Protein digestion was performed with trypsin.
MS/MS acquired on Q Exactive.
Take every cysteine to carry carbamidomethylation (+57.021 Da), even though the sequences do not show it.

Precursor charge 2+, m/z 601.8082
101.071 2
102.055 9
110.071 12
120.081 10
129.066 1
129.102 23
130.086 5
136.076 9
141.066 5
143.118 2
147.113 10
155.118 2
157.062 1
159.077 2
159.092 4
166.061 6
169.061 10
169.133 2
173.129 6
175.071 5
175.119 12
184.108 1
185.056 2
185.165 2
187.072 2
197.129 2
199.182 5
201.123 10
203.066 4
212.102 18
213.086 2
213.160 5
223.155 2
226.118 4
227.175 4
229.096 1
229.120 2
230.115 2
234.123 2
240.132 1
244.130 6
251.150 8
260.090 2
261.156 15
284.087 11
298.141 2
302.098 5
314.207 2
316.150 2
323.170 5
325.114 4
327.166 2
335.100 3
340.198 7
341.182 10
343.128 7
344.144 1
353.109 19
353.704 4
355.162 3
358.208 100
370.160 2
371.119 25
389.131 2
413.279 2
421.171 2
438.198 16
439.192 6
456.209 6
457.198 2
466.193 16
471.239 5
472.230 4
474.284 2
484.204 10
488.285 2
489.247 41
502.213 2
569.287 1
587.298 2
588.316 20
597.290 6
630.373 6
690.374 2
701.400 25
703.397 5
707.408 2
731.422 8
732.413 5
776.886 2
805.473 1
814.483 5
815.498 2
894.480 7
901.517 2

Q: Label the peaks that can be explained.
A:
- y(1), 147.11
- y(2), 261.16
- y(3), 358.21
- y(4), 489.25
- y(5), 588.32
- y(6), 701.40
- y(7), 814.48
- y(8), 901.52
- b(2), 187.07
- b(3), 302.10
- b(4), 389.13
- b(5), 502.21
- y(1)-H2O, 129.10
- y(1)-NH3, 130.09
- y(2)-NH3, 244.13
- y(3)-H2O, 340.20
- y(3)-NH3, 341.18
- y(4)-H2O, 471.24
- b(2)-H2O, 169.06
- b(3)-H2O, 284.09
- b(4)-H2O, 371.12
- b(5)-H2O, 484.20
- b(6)-H2O, 597.29
- a(1), 102.06
- a(2), 159.08
- internal SL-CO, 173.13
- internal DS-CO, 175.07
- internal PN-CO, 184.11
- internal DS-H2O, 185.06
- internal LV-CO, 185.17
- internal LL-CO, 199.18
- internal SL, 201.12
- internal DS, 203.07
- internal PN, 212.10
- internal LV, 213.16
- internal LL, 227.18
- internal DSL-H2O, 298.14
- internal SLL, 314.21
- internal DSL, 316.15

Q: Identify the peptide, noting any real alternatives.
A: EGDSLLVMPNK - very strong, 99%

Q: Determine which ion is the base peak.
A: m/z 358.208 is due to y(3), that is, the last 3 residues (PNK), charge 1+.

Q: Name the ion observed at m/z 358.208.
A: The annotation at m/z 358.208 is y(3), which stands for the last 3 residues (PNK), charge 1+.